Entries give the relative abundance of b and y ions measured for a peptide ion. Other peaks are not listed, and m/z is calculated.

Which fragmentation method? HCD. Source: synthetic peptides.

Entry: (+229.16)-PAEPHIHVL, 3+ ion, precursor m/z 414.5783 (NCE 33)
132.102 34 y1
231.170 13 y2
309.690 6 y5²⁺
358.216 17 y6²⁺
368.229 21 y3
381.211 100 b5²⁺
398.260 53 b2
437.753 28 b6²⁺
481.313 6 y4
506.282 45 b7²⁺
527.303 97 b3
555.817 13 b8²⁺
618.372 8 y5
624.355 19 b4
715.425 5 y6
761.414 37 b5
874.498 40 b6